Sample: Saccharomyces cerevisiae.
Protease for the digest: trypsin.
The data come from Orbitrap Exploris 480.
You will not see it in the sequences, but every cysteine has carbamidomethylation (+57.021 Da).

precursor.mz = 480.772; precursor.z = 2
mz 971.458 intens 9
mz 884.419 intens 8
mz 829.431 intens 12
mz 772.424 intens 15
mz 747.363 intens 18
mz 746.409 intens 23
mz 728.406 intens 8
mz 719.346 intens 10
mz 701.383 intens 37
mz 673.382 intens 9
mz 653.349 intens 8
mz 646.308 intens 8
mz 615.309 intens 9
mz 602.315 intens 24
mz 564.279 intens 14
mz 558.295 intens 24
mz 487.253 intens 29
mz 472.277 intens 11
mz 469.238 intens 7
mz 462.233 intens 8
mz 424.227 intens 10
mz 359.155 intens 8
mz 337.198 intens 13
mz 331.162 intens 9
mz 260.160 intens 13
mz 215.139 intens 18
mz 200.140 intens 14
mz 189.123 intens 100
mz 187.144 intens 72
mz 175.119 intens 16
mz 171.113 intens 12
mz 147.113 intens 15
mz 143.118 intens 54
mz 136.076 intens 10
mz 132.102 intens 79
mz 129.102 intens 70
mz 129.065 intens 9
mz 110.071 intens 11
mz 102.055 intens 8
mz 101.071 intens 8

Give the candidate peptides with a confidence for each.
TLKSDGVAGL - very strong, 99%

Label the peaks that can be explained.
101.071 → internal AG-CO
129.065 → internal AG
132.102 → y_1+
171.113 → y_2-H2O+
187.144 → a_2+
189.123 → y_2+
215.139 → b_2+
260.160 → y_3+
331.162 → internal KSD
359.155 → internal SDGV
602.315 → b_6+
701.383 → b_7+
746.409 → y_8+
772.424 → b_8+

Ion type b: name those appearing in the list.
b2, b6, b7 and b8.

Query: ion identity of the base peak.
m/z 189.123 is due to y_2+, that is, the last 2 residues (GL), charge 1+.